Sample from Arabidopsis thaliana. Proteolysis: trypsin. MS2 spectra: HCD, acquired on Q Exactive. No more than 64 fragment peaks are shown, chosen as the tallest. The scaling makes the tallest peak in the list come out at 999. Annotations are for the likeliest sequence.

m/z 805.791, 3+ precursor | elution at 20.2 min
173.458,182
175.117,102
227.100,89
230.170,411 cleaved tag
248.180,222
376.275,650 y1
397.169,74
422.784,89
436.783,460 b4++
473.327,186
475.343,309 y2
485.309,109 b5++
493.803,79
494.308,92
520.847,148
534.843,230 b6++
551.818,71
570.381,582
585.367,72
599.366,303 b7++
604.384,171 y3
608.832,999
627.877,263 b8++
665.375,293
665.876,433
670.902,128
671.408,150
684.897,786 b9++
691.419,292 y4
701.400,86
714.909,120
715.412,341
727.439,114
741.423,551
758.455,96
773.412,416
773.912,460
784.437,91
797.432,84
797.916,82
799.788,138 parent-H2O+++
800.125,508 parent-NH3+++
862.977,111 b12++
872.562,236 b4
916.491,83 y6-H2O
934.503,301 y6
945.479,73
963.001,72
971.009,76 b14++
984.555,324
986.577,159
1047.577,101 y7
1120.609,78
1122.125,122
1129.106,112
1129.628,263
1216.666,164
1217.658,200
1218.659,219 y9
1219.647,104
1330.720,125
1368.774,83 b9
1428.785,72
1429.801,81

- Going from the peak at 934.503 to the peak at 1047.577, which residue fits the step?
  A difference of 113.074 is observed; it matches leucine or isoleucine (L/I), residue mass 113.084.

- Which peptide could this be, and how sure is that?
  [+229.1629]-GK[+229.1629]VEPVEGNLENSEVK[+229.1629]
Estimated confidence: 99%

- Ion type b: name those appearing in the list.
  b4, b5, b6, b7, b8, b9, b12 and b14.